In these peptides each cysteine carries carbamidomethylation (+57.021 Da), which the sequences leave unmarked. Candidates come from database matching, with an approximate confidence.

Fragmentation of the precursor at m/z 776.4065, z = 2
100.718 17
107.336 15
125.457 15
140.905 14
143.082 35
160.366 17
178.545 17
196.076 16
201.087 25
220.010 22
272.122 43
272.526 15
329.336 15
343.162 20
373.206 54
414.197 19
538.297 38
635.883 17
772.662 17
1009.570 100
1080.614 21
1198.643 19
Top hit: AAEAEAPAAQAVVPEK
Match confidence: high, 90%
Modified residues: none
Backbone bonds with an ion: 6 of 15
Protein: ATP synthase F1 complex delta/epsilon subunit N-terminal domain-containing protein (LOC112281915, A0A2K1KQR0)
Precursor neutral mass: 1550.798 Da
Cleavage: one end was not made by the enzyme
Stretches of unproven order: P7-V13, P14-K16
Annotated peaks:
m/z 373.206: y_3 +PEK
m/z 1009.570: y_10
m/z 1080.614: y_11 +A
m/z 143.082: b_2 +AA
m/z 272.122: b_3 +E
m/z 343.162: b_4 +A
m/z 201.087: AE internal
m/z 538.297: PAAQAV internal

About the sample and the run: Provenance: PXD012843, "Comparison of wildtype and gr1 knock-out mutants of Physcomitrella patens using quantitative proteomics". The sample material stems from Physcomitrium patens. Conditions of this sample: material: protonema; treatment: high light; time: 1 h; mixed genotypes: wild type background (plastid roGFP2 sensor line) and gr1 knockout. Protease: trypsin. Instrument: Q Exactive (fragmentation by HCD).